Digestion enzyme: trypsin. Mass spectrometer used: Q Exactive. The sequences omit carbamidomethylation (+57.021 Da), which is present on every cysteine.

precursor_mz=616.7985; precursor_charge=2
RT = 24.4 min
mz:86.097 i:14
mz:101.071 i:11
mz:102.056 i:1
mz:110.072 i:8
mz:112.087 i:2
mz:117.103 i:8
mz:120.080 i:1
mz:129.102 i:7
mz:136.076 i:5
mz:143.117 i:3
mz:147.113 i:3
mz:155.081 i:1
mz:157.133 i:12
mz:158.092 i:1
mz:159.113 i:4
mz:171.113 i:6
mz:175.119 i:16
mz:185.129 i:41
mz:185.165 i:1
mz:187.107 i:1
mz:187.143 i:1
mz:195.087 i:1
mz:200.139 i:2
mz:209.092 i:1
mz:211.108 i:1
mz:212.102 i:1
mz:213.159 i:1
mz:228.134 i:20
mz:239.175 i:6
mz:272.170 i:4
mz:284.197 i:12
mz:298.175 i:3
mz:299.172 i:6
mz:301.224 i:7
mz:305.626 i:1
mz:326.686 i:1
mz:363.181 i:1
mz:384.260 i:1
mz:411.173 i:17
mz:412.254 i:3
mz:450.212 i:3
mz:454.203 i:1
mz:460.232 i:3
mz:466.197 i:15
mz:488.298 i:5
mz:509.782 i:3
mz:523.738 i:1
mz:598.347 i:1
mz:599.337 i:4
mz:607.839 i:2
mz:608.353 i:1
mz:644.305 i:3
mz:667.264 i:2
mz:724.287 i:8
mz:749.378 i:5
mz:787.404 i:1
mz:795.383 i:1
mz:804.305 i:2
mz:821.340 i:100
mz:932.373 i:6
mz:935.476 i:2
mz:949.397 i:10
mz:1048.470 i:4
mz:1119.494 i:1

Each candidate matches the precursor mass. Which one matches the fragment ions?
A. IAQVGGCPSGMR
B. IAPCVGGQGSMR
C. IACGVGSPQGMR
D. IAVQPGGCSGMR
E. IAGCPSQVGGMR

Option D. The b and y ions that match come to 9 for A, 5 for B, 5 for C, 13 for D and 5 for E.

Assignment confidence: 0.99
Peak assignments: 175.119 y1 +R | 363.181 y3 +GM | 450.212 y4 +S | 667.264 y6 +GC | 724.287 y7 +G | 821.340 y8 +P | 411.173 y8^2 | 949.397 y9 +Q | 1048.470 y10 +V | 1119.494 y11 +A | 185.129 b2 +IA | 284.197 b3 +V | 412.254 b4 +Q | 158.092 y1-17 | 804.305 y8-17 | 932.373 y9-17 | 466.197 y9-18^2 | 157.133 a2 | 384.260 a4 | 143.117 int(AV-28) | 155.081 int(PG) | 171.113 int(AV) | 200.139 int(VQ-28) | 212.102 int(PGG) | 228.134 int(VQ) | 299.172 int(AVQ) | 86.097 L/I immonium | 101.071 Q immonium | 112.087 R-17 immonium